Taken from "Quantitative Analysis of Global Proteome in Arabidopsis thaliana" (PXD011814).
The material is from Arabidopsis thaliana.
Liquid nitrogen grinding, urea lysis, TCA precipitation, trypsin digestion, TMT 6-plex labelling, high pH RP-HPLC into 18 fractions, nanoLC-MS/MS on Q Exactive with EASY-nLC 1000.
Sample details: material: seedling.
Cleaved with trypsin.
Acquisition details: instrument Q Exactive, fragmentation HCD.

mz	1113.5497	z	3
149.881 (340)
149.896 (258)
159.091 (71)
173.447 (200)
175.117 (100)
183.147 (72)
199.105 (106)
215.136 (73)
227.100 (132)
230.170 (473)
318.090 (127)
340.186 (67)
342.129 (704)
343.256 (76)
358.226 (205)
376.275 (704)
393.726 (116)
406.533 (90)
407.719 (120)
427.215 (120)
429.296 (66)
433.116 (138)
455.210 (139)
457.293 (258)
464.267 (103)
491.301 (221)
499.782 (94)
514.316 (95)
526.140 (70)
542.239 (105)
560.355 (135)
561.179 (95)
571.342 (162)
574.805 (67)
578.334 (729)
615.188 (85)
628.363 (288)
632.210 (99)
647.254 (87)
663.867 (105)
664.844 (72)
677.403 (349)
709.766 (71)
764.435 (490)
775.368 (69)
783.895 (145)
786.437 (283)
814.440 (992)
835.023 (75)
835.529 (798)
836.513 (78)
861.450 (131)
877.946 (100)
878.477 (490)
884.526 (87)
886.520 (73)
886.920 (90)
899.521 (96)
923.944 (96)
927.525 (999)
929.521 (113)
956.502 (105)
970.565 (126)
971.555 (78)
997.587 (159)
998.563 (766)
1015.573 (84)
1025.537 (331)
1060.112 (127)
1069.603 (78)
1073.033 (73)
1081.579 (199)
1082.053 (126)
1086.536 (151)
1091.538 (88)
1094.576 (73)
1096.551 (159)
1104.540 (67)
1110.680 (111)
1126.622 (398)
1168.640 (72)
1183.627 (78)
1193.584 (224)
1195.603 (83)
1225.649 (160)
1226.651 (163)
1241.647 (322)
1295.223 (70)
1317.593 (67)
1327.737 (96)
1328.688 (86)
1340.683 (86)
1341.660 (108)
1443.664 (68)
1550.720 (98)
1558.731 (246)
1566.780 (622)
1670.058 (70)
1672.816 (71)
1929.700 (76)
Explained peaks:
  159.091 imm(W)
  199.105 int(TP)
  227.100 int(PE)
  230.170 intact tag
  318.090 int(DSD)
  342.129 int(PED)
  358.226 b1
  376.275 y1
  427.215 int(DLTP)
  429.296 a2
  433.116 int(DSDD)
  455.210 int(PEDI)
  457.293 b2
  491.301 y2
  514.316 b3
  571.342 b4
  578.334 y3
  628.363 b5
  677.403 y4
  764.435 y5
  783.895 y12(2+)
  814.440 b6
  861.450 y6-NH3
  878.477 y6
  927.525 b7
  970.565 a8
  998.563 b8
  1025.537 y7
  1094.576 y8-H2O
  1126.622 b9
  1225.649 y9
  1226.651 y9 M+1
  1241.647 b10
  1328.688 b11
  1340.683 y10
  1558.731 b13
  1566.780 y12
Assignment: [TMT6plex]-QVGGGWLAQDSDDLTPEDISFNSVSDK[TMT6plex]
Confidence in the match: firm, 99%
Formula: C139[13C]8H226N34[15N]2O52
Calculated mass: 3337.6356 Da
Measured neutral mass: 3337.627 Da
Residues the ladder does not order: L14-T15, P16-E17, I19-S20